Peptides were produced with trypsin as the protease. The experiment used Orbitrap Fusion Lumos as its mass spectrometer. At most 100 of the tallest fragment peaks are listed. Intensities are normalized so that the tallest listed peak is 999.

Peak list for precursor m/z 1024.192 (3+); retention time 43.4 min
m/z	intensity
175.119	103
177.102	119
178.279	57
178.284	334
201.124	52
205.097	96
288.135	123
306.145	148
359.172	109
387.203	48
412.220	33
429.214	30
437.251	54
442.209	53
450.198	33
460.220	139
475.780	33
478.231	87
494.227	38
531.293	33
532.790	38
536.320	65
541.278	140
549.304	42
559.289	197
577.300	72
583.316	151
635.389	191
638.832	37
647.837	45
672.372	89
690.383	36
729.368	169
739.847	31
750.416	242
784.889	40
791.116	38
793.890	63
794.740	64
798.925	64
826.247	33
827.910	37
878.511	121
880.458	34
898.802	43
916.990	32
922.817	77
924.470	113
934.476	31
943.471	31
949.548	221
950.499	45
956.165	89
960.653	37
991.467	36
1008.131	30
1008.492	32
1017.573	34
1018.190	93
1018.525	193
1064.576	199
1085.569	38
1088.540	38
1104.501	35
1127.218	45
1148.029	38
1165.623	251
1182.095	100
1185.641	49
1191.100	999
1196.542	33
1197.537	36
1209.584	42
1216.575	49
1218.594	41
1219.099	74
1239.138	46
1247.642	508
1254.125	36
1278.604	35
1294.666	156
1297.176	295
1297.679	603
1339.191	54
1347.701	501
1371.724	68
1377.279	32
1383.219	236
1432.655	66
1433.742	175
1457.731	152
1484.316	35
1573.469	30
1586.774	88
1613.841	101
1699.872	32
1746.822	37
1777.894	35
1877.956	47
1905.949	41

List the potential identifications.
GFTATVIPNRGAWLEYETDAKDVVYVR - 99%

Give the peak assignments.
y(1) (175.119), a(2) (177.102), internal TV (201.124), b(2) (205.097), b(3)-H2O (288.135), b(3) (306.145), b(4)-H2O (359.172), internal WLE (429.214), y(3) (437.251), b(5)-H2O (460.220), b(5) (478.231), y(9)^2+ (532.790), y(4) (536.320), a(6) (549.304), b(6)-H2O (559.289), b(6) (577.300), y(10)^2+ (583.316), y(5) (635.389), y(11)-H2O^2+ (638.832), y(11)^2+ (647.837), b(7)-H2O (672.372), b(7) (690.383), y(12)^2+ (729.368), y(6) (750.416), y(13)-H2O^2+ (784.889), y(13)^2+ (793.890), y(7) (878.511), y(15)^2+ (943.471), y(8) (949.548), y(25)^3+ (956.165), precursor-H2O^3+ (1018.190), precursor-NH3^3+ (1018.525), y(9) (1064.576), y(10) (1165.623), y(20)-H2O^2+ (1182.095), b(12) (1185.641), y(20)^2+ (1191.100), b(22)-H2O^2+ (1209.584), b(22)^2+ (1218.594), b(22)^2+ 13C (1219.099), y(21)-NH3^2+ (1239.138), y(21)^2+ (1247.642), y(11) (1294.666), y(22)^2+ (1297.176), y(22)^2+ 13C (1297.679), y(23)-NH3^2+ (1339.191), y(23)^2+ (1347.701), b(13) (1371.724), y(24)^2+ (1383.219), y(25)^2+ (1433.742), y(12) (1457.731), y(13) (1586.774), b(15) (1613.841), y(14) (1699.872), a(17) (1877.956), b(17) (1905.949)